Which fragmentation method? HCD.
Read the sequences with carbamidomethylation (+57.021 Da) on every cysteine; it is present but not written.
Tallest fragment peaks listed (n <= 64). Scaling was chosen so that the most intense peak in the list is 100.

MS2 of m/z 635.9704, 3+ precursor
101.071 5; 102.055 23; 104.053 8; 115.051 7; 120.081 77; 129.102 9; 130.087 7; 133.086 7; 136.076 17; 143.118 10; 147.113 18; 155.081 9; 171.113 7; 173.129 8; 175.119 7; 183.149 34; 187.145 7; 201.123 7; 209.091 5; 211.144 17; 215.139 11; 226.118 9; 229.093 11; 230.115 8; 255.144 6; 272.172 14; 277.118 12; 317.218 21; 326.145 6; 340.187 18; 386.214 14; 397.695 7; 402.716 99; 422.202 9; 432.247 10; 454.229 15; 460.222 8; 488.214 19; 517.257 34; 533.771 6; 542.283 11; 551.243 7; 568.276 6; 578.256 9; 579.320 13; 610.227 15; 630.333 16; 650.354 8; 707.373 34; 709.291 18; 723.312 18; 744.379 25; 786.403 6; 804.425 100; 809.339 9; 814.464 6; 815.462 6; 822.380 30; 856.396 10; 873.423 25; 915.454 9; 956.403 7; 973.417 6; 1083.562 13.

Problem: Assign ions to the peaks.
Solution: {"y1 +K": 147.113, "y3 +GL": 317.218, "y4 +D": 432.247, "y5 +F": 579.320, "y6 +A": 650.354, "y7 +G": 707.373, "y8 +P": 804.425, "y8^2": 402.716, "b2 +GG": 115.051, "b3 +N": 229.093, "b4 +P": 326.145, "b6 +LE": 568.276, "y1-18": 129.102, "y1-17": 130.087, "y9-18": 915.454, "b5-17": 422.202, "b6-17": 551.243, "b9-17": 809.339, "b10-17": 956.403, "GL-28 internal": 143.118, "PG internal": 155.081, "GL internal": 171.113, "PL-28 internal": 183.149, "PL internal": 211.144, "PGA internal": 226.118, "FE internal": 277.118, "PLE internal": 340.187, "NPLE internal": 454.229, "PGAFD internal": 488.214, "immonium E": 102.055, "immonium F": 120.081}

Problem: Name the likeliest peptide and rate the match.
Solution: {"GGNPLENSGFEPGAFDGLK": "near certain, 99%"}

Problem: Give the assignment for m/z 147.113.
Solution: The peak at m/z 147.113 is y1: the last residue (K), charge 1+.